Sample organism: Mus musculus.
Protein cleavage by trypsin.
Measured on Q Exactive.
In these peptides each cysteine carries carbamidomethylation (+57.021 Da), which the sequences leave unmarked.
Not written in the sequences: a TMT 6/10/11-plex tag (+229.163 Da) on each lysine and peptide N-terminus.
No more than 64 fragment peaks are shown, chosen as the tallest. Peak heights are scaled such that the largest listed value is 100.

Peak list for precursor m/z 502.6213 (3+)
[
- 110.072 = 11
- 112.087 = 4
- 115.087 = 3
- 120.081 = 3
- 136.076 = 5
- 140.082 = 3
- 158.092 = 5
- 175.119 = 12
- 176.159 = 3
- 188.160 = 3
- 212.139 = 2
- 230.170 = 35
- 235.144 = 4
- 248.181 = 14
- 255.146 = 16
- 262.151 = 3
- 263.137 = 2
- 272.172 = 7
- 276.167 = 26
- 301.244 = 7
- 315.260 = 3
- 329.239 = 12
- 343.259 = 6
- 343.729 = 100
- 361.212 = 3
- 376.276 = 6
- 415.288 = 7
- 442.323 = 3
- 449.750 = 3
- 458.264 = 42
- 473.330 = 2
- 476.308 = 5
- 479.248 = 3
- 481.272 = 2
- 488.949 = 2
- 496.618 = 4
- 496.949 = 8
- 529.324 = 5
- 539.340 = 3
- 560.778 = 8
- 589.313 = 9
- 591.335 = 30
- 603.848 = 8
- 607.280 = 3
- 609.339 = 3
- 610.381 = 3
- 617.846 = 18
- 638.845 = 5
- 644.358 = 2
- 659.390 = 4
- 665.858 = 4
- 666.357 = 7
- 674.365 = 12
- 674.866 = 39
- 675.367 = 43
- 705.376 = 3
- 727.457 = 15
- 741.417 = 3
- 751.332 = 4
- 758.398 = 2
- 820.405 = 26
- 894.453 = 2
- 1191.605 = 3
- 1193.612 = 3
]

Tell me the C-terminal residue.
Arginine, i.e. R.

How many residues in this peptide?
It contains 9 residues.

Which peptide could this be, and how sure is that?
1) VFDNDGKPR (prob. 99%)

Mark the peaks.
112.087,imm R-NH3
120.081,imm F
158.092,y1-NH3
175.119,y1
230.170,cleaved tag
255.146,y2-NH3
272.172,y2
301.244,a1
329.239,b1
343.729,y4++
415.288,int GK
449.750,y6-NH3++
458.264,y6++
476.308,b2
496.618,precursor-H2O+++
496.949,precursor-NH3+++
589.313,y8++
591.335,b3
617.846,b7++
644.358,int NDGK
705.376,b4
820.405,b5

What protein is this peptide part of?
Protein phosphatase 3 catalytic subunit alpha (Ppp3ca, P63328), residues 34 to 42.

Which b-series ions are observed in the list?
b1, b2, b3, b4, b5 and b7.

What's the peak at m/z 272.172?
The ion at m/z 272.172 is y2, corresponding to the last 2 residues (PR), charge 1+.